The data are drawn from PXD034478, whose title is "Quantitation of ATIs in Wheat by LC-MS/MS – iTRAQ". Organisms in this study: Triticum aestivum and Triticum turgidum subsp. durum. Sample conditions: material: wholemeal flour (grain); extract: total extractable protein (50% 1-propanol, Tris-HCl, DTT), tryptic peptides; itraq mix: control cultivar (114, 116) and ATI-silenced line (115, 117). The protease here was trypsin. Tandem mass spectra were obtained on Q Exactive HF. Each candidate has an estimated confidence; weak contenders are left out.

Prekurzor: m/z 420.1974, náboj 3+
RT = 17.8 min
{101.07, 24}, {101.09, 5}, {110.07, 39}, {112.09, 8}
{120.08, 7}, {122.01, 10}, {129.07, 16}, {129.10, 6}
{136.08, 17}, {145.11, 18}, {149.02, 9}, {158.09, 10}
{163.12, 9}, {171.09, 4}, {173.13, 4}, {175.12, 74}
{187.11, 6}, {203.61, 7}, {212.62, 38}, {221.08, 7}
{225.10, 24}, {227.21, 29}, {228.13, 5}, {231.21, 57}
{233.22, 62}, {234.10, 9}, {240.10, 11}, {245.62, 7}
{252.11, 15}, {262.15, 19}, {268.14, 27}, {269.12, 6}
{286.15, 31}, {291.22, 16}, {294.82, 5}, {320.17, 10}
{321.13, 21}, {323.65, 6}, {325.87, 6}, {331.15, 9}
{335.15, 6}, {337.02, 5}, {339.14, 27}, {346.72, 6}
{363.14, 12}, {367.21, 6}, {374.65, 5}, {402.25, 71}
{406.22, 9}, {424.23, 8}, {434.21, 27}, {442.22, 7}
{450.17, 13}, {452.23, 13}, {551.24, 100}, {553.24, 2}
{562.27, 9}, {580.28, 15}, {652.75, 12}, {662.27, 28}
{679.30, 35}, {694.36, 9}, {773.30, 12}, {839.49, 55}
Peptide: GGHSLQQC[+45.9877]VQR [99%]
PTMs: methylthio (MMTS) blocking on C8
Monoisotopic mass: 1257.5707 Da
Intensity explained: 50%
Order not fixed by the main ion series: G1-H3, V9-Q10
Fragment assignments:
immonium Q: 101.07
immonium H: 110.07
immonium R-NH3: 112.09
y1-NH3: 158.09
y1: 175.12
int HS: 225.10
int VQ: 228.13
b3-H2O: 234.10
b3: 252.11
y2-NH3: 286.15
b4-H2O: 321.13
b4: 339.14
y3: 402.25
a5: 424.23
b5-H2O: 434.21
b5: 452.23
y4: 551.24
b6-H2O: 562.27
b6: 580.28
y5-NH3: 662.27
y5: 679.30